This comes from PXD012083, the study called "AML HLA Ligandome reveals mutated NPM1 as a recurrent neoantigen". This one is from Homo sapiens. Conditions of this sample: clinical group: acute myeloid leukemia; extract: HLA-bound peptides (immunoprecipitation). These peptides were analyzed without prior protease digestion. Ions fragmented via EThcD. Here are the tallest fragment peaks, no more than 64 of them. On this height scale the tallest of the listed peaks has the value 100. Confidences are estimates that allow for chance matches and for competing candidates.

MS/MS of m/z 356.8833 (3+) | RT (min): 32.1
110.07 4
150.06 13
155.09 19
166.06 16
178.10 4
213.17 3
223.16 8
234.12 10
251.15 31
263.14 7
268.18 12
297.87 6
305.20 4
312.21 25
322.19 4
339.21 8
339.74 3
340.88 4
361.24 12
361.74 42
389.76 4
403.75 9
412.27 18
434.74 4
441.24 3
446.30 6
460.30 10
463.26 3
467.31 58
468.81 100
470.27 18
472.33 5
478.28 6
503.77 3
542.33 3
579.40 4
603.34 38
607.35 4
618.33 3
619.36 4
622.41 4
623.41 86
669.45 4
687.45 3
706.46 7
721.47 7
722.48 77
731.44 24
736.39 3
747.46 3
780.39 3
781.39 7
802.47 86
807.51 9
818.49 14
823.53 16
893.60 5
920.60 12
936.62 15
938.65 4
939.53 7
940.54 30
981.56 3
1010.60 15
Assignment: IHAKRVTIM
Confidence: 99%
Other candidates: n/a
Chemical formula: C47H85N15O11S | Calculated mass: 1067.6274 Da | Matched intensity: 80% | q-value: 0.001
Fragment matches: 468.81 = c8++, 623.41 = c5, 802.47 = z7, 722.48 = c6, 467.31 = c4, 361.74 = c6++, 603.34 = z5, 251.15 = b2, 940.54 = z8+H, 312.21 = c5++, 731.44 = z6, 412.27 = c7++, 470.27 = z8++, 823.53 = c7, 936.62 = c8, 818.49 = y7, 150.06 = y1, 268.18 = c2, 460.30 = b8++, 403.75 = b7++, 223.16 = a2, 339.21 = c3, 721.47 = c6-H, 263.14 = y2, 939.53 = z8, 478.28 = y8++, 619.36 = y5, 322.19 = b3, 622.41 = c5-H, 110.07 = immonium H, 747.46 = y6, 463.26 = y4